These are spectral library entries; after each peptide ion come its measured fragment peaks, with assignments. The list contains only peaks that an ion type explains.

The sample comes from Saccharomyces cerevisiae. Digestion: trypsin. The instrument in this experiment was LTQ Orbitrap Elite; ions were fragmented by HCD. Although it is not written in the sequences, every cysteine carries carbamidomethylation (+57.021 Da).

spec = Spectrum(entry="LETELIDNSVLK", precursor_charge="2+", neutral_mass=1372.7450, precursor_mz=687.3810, masses=[147.113, 213.087, 215.139, 231.097, 243.134, 260.198, 344.182, 446.294, 455.216, 457.265, 473.228, 560.344, 566.318, 586.314, 675.370, 678.370, 788.451, 901.532, 1012.547, 1030.588, 1131.625, 1242.659], heights=[6, 6, 55, 24, 73, 12, 33, 7, 14, 10, 14, 12, 8, 14, 71, 21, 83, 56, 8, 32, 100, 8], ion=["y1", "int ET-H2O", "a2", "int ET", "b2", "y2", "b3", "y4", "b4-H2O", "int TELI", "b4", "y5", "y10^2+", "b5", "y6", "parent-H2O^2+", "y7", "y8", "y9-H2O", "y9", "y10", "y11-H2O"])
Estimated probability: 0.99

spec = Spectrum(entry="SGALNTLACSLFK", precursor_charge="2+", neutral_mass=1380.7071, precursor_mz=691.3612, masses=[216.097, 329.184, 443.228, 574.820, 654.335, 725.366, 838.455, 939.506, 1036.534, 1053.540], heights=[90, 36, 16, 15, 23, 60, 38, 68, 22, 100], ion=["b3", "b4", "b5", "y10-H2O^2+", "y5", "y6", "y7", "y8", "y9-NH3", "y9"])
Estimated probability: 0.99